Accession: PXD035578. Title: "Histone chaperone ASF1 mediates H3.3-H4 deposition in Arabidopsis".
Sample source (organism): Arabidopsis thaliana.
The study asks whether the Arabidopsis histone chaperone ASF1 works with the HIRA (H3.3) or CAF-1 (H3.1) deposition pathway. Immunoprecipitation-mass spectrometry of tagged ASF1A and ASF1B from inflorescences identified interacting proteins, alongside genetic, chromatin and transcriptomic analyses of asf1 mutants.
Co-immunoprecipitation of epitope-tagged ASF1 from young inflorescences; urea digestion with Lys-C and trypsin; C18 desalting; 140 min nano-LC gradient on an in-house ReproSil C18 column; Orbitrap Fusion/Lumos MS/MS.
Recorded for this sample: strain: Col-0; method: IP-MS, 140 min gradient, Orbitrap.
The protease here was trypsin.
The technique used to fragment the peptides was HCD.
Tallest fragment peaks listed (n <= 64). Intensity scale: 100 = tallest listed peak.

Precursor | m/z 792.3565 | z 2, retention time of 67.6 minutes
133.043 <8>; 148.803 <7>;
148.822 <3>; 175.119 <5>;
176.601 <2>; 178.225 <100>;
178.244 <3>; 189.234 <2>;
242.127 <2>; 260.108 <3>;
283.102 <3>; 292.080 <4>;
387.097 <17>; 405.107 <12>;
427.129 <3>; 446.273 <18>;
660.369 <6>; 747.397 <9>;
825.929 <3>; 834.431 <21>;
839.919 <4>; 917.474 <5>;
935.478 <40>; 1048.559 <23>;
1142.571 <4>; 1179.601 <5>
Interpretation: EDC[Carbamidomethyl]MLTSSVDGTIR (0.99)
Mods: carbamidomethylation on C3; Mass error: +1.1 ppm; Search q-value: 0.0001
Fragment assignments: 175.119 y1 | 446.273 y4 | 660.369 y6 | 747.397 y7 | 834.431 y8 | 935.478 y9 | 1048.559 y10 | 1179.601 y11 | 405.107 b3 | 917.474 y9-H2O | 387.097 b3-H2O | 292.080 int C[Carbamidomethyl]M | 133.043 imm C(cam)